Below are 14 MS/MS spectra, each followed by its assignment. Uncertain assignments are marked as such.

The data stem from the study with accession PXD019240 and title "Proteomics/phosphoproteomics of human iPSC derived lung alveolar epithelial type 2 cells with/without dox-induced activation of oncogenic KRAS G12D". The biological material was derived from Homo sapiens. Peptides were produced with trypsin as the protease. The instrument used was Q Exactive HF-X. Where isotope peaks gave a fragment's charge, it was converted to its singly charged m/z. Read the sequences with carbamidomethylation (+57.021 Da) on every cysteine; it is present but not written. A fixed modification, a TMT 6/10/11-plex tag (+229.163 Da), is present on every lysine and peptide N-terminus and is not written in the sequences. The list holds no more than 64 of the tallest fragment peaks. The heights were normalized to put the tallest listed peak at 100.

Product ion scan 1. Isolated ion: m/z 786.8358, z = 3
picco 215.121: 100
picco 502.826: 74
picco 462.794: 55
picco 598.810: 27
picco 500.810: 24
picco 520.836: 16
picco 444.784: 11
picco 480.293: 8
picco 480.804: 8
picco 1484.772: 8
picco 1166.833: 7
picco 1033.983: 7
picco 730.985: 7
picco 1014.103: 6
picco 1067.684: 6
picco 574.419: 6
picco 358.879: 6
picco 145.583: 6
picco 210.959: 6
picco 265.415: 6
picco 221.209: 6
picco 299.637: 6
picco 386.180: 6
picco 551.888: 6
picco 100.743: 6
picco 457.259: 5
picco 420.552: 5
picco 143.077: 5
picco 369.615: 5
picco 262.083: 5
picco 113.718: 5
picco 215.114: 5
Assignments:
- 480.293: y7++
ID: DKLNKITVPASQK
Confidence in the match: possible
Precursor neutral mass: 2357.486 Da

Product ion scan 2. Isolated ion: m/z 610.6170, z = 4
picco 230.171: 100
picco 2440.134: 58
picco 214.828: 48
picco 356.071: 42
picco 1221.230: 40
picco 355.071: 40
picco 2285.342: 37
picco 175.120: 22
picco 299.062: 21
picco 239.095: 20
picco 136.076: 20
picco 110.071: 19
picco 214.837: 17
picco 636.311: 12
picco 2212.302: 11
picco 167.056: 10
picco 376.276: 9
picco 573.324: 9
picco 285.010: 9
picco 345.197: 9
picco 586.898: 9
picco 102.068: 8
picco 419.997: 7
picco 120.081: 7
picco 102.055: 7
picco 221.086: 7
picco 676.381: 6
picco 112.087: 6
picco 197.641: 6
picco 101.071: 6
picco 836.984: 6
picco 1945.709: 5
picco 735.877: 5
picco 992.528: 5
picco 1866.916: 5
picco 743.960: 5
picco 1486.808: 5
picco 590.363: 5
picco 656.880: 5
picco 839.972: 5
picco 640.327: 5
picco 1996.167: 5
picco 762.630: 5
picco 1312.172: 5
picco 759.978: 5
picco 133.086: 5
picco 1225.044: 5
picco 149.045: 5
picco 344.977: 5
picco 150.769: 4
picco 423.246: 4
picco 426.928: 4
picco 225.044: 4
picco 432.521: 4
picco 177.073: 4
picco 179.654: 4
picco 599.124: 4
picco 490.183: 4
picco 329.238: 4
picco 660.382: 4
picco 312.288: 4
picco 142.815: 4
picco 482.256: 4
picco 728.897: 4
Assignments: nothing assigned
ID: not identified
Precursor neutral mass: 2438.439 Da

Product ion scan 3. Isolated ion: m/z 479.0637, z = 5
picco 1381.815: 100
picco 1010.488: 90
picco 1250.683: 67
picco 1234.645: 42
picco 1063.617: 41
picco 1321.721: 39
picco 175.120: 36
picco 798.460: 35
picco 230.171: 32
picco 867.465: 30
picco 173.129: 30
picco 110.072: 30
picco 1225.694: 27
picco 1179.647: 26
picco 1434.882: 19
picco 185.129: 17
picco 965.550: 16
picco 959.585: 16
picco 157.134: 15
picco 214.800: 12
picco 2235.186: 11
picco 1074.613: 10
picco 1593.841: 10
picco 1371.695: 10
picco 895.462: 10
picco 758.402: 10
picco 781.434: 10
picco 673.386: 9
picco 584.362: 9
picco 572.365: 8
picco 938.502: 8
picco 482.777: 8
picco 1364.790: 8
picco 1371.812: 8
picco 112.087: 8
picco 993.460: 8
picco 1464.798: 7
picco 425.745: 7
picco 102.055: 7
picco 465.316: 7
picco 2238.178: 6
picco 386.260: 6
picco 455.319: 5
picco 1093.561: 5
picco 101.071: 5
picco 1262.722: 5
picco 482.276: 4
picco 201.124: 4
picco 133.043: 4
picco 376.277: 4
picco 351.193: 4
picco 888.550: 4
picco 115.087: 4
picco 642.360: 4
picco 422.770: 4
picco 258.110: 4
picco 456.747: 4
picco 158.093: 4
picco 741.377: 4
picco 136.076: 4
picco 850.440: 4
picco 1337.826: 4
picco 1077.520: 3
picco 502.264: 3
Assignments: nothing assigned
ID: none found
Precursor neutral mass: 2390.282 Da

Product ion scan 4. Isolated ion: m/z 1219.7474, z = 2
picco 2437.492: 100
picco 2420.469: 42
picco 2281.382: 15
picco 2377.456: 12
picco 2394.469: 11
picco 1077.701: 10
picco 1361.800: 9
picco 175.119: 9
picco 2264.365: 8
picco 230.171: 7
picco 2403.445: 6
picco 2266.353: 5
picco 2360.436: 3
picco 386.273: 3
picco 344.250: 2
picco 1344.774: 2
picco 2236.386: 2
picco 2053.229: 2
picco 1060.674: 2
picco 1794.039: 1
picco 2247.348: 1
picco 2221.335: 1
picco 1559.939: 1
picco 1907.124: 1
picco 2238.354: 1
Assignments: nothing assigned
ID: no reliable match
Precursor neutral mass: 2437.480 Da

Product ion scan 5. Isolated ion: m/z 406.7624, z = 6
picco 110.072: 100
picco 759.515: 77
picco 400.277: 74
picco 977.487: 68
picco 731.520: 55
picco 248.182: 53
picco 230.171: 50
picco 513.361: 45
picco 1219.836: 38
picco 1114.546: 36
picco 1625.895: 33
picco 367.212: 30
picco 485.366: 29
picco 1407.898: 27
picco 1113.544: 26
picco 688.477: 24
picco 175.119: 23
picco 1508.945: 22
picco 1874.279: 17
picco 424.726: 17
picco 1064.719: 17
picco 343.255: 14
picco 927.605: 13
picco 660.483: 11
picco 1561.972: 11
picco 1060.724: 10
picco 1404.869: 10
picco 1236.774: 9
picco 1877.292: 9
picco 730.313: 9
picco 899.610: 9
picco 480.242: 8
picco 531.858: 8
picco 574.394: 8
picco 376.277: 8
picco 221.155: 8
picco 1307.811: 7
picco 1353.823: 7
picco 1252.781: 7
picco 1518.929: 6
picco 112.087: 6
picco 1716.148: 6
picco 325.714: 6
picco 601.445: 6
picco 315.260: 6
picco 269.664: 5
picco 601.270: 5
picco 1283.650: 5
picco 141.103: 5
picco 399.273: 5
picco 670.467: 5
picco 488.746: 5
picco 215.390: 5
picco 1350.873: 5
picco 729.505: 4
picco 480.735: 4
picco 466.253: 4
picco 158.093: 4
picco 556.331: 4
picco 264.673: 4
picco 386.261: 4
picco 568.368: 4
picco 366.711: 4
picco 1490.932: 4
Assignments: nothing assigned
ID: none found
Precursor neutral mass: 2434.531 Da

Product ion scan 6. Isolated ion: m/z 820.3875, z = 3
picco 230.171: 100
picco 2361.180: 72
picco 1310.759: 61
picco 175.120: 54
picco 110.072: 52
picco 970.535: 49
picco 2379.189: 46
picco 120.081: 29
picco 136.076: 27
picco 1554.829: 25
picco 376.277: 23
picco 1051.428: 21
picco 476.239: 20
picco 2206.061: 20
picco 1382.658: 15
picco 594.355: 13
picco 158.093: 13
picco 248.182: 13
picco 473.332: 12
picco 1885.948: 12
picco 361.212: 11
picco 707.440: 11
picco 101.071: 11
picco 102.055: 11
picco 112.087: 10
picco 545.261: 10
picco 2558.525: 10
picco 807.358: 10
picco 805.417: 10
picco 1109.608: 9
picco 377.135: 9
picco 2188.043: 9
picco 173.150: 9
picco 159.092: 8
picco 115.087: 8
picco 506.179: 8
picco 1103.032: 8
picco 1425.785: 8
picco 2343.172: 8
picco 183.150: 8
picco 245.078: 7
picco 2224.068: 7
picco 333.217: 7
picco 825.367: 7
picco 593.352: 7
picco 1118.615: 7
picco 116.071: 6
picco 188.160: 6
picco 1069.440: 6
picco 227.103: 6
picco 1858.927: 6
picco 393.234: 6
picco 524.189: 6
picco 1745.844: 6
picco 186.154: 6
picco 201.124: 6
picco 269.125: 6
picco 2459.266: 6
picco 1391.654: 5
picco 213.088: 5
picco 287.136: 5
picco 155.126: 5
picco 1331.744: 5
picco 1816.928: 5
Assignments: nothing assigned
ID: none found
Precursor neutral mass: 2458.141 Da

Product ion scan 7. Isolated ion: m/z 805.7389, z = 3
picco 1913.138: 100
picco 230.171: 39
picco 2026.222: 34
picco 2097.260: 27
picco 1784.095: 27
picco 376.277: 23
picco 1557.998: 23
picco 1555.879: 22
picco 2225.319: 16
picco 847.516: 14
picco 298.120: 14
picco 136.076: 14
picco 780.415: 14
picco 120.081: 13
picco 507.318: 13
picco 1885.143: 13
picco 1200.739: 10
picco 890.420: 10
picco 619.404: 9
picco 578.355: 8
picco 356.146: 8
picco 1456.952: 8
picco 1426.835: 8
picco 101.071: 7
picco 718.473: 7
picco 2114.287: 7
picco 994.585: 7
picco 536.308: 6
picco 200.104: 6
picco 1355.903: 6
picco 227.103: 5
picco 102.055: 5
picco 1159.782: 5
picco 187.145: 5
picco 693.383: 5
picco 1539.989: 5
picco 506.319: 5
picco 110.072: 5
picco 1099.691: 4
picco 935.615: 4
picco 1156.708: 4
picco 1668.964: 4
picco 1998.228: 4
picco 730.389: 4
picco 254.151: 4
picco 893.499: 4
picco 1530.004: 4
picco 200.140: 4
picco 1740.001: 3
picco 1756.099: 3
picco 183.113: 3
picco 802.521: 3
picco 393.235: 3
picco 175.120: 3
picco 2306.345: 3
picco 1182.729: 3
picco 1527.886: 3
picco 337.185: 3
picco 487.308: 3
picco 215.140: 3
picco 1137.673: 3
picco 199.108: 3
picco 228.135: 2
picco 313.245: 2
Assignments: nothing assigned
ID: unidentified
Precursor neutral mass: 2414.195 Da

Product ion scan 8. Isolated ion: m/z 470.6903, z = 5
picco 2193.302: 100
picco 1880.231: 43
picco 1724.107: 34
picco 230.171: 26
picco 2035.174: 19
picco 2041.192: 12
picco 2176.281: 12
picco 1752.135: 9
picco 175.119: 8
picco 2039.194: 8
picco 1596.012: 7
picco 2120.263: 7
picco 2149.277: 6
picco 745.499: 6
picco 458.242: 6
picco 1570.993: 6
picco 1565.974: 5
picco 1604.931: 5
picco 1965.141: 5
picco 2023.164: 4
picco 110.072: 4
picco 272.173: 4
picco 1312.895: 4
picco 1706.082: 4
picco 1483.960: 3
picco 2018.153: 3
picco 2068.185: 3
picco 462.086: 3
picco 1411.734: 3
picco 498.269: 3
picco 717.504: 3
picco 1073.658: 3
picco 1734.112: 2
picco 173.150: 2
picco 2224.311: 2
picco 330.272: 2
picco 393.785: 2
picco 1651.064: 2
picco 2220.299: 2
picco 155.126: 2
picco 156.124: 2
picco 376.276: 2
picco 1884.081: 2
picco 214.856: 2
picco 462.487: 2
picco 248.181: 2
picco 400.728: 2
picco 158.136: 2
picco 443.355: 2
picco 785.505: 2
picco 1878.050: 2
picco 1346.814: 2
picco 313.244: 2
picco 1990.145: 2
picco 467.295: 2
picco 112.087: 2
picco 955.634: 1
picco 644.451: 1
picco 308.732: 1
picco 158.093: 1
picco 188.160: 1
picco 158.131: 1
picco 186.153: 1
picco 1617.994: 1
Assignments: nothing assigned
ID: unknown
Precursor neutral mass: 2348.415 Da

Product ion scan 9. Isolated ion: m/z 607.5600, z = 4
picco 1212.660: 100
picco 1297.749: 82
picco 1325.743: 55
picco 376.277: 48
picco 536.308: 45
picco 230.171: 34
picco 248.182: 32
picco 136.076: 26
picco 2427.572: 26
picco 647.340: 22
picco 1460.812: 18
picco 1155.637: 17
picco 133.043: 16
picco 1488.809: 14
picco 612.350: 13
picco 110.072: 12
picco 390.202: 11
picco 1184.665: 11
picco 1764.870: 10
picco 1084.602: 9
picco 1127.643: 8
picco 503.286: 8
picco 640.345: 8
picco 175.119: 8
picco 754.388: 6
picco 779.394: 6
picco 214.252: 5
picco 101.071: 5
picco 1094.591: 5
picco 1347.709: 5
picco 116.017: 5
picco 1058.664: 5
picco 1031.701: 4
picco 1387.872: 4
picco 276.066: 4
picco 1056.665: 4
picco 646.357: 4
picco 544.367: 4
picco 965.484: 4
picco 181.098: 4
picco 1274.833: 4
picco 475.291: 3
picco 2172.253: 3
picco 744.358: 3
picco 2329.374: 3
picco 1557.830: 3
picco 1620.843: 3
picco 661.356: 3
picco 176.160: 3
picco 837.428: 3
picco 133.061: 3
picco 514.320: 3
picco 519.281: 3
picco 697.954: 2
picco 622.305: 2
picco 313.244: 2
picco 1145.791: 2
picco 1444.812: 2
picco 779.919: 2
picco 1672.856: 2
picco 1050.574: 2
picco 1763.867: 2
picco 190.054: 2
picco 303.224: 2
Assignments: nothing assigned
ID: unassigned
Precursor neutral mass: 2426.211 Da

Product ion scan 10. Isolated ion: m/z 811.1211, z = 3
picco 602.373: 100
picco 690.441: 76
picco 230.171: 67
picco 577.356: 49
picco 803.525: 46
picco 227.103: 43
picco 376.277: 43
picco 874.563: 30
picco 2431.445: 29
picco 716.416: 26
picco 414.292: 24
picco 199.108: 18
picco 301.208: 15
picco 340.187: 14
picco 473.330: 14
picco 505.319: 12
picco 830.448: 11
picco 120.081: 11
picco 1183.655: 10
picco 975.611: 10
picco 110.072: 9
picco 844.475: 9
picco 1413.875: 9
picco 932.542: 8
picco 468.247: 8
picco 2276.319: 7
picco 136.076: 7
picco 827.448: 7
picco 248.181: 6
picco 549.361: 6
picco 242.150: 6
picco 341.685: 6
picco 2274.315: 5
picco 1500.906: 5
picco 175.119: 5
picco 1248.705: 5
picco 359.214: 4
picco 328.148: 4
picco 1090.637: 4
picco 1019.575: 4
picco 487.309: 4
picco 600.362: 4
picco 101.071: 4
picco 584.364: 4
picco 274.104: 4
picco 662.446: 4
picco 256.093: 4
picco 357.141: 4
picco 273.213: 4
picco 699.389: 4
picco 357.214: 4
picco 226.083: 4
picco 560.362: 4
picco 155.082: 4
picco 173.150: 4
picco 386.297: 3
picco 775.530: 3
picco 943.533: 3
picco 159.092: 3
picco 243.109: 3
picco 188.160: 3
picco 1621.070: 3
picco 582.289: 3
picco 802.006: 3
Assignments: nothing assigned
ID: no confident match
Precursor neutral mass: 2430.341 Da

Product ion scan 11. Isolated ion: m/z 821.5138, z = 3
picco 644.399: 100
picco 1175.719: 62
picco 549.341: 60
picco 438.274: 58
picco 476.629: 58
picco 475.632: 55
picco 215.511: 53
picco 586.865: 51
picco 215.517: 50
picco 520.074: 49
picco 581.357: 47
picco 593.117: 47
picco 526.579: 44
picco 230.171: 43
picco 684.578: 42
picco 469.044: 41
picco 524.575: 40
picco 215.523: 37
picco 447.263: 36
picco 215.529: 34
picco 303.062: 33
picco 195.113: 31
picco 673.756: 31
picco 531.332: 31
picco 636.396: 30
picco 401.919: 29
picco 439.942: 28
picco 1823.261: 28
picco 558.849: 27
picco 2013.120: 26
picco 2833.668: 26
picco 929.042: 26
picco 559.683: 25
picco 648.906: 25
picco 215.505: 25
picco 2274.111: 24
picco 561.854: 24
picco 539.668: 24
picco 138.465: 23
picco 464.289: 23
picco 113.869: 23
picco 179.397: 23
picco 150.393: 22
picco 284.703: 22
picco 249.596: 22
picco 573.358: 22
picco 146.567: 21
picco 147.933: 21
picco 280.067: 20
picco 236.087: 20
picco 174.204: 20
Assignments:
- 644.399: y9++
- 1175.719: b8
- 230.171: tag ion
ID: IHLLDIIQVKAIPVEFR
Confidence in the match: unlikely
Precursor neutral mass: 2461.520 Da

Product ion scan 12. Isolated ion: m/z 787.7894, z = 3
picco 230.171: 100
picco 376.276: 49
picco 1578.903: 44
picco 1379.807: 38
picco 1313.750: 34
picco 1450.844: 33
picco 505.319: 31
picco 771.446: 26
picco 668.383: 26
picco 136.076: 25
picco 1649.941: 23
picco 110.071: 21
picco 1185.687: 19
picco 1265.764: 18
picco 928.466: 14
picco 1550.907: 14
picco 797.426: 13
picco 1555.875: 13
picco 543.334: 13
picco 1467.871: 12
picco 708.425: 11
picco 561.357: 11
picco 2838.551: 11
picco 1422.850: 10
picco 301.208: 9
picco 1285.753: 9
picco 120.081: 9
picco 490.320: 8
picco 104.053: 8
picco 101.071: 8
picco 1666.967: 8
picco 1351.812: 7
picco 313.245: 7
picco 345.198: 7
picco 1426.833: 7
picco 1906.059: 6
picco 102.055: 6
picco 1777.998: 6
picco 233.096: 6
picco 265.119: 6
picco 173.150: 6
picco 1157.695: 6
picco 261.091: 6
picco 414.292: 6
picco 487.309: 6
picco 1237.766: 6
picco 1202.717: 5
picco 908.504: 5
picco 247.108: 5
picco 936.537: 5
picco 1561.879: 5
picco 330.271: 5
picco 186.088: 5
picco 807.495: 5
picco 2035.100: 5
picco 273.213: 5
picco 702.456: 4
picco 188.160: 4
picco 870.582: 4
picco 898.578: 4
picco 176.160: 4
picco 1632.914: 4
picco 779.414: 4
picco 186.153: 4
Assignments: nothing assigned
ID: unknown
Precursor neutral mass: 2360.346 Da

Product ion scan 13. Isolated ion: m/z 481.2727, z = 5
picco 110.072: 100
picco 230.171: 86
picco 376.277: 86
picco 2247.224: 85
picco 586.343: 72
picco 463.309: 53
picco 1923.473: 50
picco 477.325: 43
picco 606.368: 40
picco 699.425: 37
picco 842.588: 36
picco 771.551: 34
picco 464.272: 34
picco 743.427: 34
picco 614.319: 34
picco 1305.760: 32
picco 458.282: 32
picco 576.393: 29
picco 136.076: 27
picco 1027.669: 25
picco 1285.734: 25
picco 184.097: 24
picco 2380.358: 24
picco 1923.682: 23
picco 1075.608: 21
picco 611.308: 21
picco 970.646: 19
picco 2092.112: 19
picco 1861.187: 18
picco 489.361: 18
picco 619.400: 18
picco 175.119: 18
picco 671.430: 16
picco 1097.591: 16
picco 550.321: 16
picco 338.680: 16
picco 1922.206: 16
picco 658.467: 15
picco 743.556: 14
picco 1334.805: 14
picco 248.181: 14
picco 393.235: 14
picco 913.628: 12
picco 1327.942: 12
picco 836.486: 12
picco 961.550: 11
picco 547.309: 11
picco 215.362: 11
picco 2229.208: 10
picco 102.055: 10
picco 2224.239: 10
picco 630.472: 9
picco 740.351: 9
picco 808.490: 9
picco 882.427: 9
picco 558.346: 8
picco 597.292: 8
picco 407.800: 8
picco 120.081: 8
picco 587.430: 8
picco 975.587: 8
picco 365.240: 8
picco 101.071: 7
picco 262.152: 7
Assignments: nothing assigned
ID: not identified
Precursor neutral mass: 2401.327 Da

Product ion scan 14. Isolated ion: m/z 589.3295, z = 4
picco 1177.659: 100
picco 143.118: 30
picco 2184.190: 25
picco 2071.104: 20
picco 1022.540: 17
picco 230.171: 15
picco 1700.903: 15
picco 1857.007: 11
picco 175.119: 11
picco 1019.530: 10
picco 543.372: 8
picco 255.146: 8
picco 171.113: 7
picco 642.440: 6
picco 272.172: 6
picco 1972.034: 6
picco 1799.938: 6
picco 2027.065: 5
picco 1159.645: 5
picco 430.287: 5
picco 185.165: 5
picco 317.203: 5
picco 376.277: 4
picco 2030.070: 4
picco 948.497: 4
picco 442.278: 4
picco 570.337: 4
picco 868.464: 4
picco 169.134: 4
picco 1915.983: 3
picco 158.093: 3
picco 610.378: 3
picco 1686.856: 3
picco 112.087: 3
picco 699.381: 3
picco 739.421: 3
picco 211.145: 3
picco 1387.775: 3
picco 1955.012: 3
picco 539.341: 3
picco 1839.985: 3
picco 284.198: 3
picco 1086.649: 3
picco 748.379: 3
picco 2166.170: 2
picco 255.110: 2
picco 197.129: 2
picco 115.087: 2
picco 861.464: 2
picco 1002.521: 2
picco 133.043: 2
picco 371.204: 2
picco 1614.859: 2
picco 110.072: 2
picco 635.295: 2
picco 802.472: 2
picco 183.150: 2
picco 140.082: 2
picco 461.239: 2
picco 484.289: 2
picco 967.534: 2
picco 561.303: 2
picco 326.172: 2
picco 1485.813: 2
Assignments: nothing assigned
ID: none found
Precursor neutral mass: 2353.289 Da